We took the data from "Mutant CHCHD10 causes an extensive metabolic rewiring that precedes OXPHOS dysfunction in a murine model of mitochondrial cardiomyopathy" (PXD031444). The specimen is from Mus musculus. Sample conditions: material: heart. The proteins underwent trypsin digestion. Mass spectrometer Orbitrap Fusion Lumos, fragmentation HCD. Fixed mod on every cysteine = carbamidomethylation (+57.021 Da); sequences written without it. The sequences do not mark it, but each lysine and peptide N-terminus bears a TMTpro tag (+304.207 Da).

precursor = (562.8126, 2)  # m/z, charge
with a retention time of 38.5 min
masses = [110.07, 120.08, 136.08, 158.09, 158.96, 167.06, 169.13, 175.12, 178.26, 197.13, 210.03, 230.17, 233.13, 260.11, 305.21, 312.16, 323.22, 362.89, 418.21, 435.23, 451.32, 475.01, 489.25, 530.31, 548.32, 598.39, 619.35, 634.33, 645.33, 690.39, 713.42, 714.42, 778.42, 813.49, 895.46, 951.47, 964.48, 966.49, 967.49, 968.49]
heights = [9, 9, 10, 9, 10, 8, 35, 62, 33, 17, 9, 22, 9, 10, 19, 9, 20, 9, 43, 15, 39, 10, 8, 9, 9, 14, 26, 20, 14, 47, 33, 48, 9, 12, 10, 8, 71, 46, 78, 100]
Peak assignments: 175.12 is y1, 690.39 is b4, 418.21 is y3-NH3, 619.35 is b3, 634.33 is y6, 305.21 is cleaved tag, 435.23 is y3, 136.08 is imm(Y), 158.09 is y1-NH3, 548.32 is b2, 530.31 is b2-H2O, 489.25 is y4-NH3
Possible sequences:
  WGAAPYR (secure)
Elemental formula: C47[13C]7H78N12[15N]2O12; Matched intensity: 28%; Bond coverage: 5 of 6; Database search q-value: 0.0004; From protein: N-acetylmuramoyl-L-alanine amidase (Pglyrp2, Q8VCS0); Location: 368-374